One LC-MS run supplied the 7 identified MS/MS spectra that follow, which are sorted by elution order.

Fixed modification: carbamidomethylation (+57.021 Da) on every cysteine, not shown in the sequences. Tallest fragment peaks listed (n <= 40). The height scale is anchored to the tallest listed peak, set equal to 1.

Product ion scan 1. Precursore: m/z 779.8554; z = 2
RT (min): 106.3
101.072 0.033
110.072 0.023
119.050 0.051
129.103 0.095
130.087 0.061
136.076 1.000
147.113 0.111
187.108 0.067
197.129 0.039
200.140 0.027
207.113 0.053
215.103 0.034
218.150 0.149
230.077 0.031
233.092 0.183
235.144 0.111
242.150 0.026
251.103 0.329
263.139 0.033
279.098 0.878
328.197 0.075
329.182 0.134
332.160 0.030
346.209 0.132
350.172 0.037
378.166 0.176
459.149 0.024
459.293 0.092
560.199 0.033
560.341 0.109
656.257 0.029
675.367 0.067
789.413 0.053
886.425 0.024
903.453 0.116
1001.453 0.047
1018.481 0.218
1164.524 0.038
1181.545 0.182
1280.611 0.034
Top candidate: YDVYDNNDTLQAK
Estimated probability: 0.99
Modifications: none
Elemental formula: C67H99N17O26
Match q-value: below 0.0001
Ion assignments:
y1	147.113
y2	218.150
y3	346.209
y4	459.293
y5	560.341
y6	675.367
y7	789.413
y8	903.453
y9	1018.481
y10	1181.545
y11	1280.611
b2	279.098
b3	378.166
b5	656.257
y1-H2O	129.103
y1-NH3	130.087
y2-H2O	200.140
y3-H2O	328.197
y3-NH3	329.182
y8-NH3	886.425
y9-NH3	1001.453
y10-NH3	1164.524
a2	251.103
a3	350.172
internal DV-CO	187.108
internal DV	215.103
internal DN	230.077
internal VY-CO	235.144
internal LQ	242.150
internal VY	263.139
internal DNND	459.149
imm. Q	101.072
imm. Y	136.076

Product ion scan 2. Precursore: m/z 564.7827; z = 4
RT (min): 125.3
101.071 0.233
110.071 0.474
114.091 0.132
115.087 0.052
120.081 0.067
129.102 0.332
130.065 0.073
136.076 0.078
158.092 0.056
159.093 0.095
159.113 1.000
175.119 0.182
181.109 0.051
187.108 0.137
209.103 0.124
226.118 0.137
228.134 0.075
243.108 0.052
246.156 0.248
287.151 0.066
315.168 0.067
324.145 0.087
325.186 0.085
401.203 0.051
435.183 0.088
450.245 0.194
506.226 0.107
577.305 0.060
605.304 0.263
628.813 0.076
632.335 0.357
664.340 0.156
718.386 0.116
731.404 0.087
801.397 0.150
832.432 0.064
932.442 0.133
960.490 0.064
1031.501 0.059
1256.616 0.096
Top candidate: SVQWHAYKPQVMHVDFQR
Estimated probability: 0.99
Modifications: none
Elemental formula: C103H150N30O26S
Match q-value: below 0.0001
Ion assignments:
y1	175.119
y3	450.245
y5	664.340
y6	801.397
y6++	401.203
y7	932.442
y8	1031.501
y10	1256.616
y10++	628.813
b2	187.108
b3	315.168
y1-NH3	158.092
a2	159.113
internal HA-CO	181.109
internal HA	209.103
internal PQ	226.118
internal VQ	228.134
internal WH	324.145
internal PQV	325.186
imm. Q	101.071
imm. H	110.071
imm. F	120.081
imm. Y	136.076
imm. W	159.093
Probably co-isolated: RYDAVINQVGITDAR (3+, m/z 564.30): y2 246.156, b5 605.304, y6 632.335, b6 718.386, y7 731.404, b7 832.432, b8 960.490

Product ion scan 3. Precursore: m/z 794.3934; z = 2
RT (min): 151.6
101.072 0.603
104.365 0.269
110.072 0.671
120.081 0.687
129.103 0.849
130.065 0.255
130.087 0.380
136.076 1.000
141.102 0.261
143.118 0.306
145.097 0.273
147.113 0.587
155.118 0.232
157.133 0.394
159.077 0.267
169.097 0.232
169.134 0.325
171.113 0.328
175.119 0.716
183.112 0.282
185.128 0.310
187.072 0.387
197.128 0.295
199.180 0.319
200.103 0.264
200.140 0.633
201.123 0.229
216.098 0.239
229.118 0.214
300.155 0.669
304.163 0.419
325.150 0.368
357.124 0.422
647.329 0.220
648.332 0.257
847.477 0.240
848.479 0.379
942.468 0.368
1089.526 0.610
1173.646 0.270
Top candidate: LADAQFFFETDRK
Estimated probability: 0.99
Modifications: none
Elemental formula: C73H106N18O22
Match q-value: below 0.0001
Ion assignments:
y1	147.113
y5	648.332
y7	942.468
b2	185.128
b3	300.155
y1-H2O	129.103
y1-NH3	130.087
a2	157.133
imm. Q	101.072
imm. F	120.081

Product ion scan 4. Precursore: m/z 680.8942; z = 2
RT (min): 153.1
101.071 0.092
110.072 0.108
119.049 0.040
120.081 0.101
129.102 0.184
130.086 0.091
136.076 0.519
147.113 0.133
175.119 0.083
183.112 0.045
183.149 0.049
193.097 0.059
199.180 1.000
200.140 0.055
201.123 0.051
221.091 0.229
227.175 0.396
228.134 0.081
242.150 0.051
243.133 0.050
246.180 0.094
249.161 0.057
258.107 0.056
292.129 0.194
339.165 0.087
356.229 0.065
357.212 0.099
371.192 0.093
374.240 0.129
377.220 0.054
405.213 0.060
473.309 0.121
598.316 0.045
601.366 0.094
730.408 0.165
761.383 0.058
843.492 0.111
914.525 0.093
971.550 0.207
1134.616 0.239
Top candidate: IIYGALEQVQVK
Estimated probability: 0.99
Modifications: none
Elemental formula: C63H105N15O18
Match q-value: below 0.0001
Ion assignments:
y1	147.113
y2	246.180
y3	374.240
y4	473.309
y5	601.366
y6	730.408
y7	843.492
y8	914.525
y9	971.550
y10	1134.616
b2	227.175
y1-H2O	129.102
y1-NH3	130.086
y3-H2O	356.229
y3-NH3	357.212
a2	199.180
internal YG-CO	193.097
internal QV-CO	200.140
internal YG	221.091
internal QV	228.134
internal GAL	242.150
internal LE	243.133
internal EQ	258.107
internal YGA	292.129
internal LEQ	371.192
internal IYGA	405.213
imm. Q	101.071
imm. Y	136.076

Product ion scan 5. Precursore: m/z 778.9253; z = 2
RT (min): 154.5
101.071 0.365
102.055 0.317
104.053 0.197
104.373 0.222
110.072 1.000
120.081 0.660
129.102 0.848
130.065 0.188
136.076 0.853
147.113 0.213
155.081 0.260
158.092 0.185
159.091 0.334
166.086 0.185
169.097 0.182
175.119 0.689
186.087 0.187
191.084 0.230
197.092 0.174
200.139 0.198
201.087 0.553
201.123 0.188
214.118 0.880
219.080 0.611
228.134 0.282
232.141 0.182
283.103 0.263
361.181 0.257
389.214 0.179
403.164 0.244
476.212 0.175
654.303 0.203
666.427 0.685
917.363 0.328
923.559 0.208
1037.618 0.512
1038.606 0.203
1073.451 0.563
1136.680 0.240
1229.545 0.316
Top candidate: M[Oxidation]ATTVNGSIPAPILR
Estimated probability: 0.90
Modifications: oxidation on M1
Elemental formula: C67H117N19O21S
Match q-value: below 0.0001
Ion assignments:
y1	175.119
y6	666.427
y9	923.559
y10	1037.618
y11	1136.680
b2	219.080
y1-NH3	158.092
b2-CH4SO	155.081
b4-H2O	403.164
a2	191.084
imm. M	104.053

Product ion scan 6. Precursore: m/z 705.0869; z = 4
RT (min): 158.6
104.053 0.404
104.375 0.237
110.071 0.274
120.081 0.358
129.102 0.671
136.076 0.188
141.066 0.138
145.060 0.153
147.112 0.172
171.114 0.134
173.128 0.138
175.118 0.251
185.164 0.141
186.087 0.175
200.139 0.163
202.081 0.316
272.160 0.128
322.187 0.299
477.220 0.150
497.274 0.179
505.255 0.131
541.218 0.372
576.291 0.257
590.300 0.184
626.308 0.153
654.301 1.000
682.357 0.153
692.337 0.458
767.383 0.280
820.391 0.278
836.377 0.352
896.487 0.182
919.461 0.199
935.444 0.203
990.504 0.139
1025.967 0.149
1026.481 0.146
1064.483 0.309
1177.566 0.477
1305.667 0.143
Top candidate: M[Oxidation]GHAGALISGGADTADAKLEVMEACGIR
Estimated probability: 0.90
Modifications: oxidation on M1
Elemental formula: C115H193N35O41S3
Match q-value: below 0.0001
Ion assignments:
y1	175.118
y4	505.255
y5	576.291
y7	836.377
y8	935.444
y9	1064.483
y10	1177.566
y11	1305.667
y20++	1025.967
b6	541.218
b7	654.301
b8	767.383
b2-CH4SO	141.066
b6-CH4SO	477.220
b7-CH4SO	590.300
a7	626.308
internal SG	145.060
internal GI	171.114
internal GGA	186.087
internal AK	200.139
internal SGG	202.081
imm. M	104.053
imm. H	110.071

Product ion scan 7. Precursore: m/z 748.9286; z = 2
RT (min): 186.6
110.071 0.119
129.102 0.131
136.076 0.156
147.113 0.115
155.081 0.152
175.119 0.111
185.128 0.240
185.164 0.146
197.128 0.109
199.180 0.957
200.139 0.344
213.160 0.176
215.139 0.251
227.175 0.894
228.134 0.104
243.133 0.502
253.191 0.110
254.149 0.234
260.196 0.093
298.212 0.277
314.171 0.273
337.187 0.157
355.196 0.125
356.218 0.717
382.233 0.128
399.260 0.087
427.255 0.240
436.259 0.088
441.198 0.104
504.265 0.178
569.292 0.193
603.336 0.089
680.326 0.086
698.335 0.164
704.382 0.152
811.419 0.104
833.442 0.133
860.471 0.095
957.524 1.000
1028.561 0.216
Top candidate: LLELAPGVTVDEIK
Estimated probability: 0.99
Modifications: none
Elemental formula: C68H117N15O22
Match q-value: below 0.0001
Ion assignments:
y1	147.113
y2	260.196
y4	504.265
y5	603.336
y6	704.382
y8	860.471
y9	957.524
y10	1028.561
b2	227.175
b3	356.218
y1-H2O	129.102
a2	199.180
internal PG	155.081
internal LA	185.128
internal LE-CO	215.139
internal LE	243.133
internal PGV	254.149
internal ELA	314.171
internal PGVT	355.196
internal LELA	427.255
internal PGVTVD	569.292

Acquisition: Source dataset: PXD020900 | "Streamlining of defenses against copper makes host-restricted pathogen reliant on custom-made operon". The sample is from Bordetella bronchiseptica. The sample: material: cells; medium: Stainer-Scholte medium. Proteins were cut into peptides with trypsin. Acquired on Q Exactive.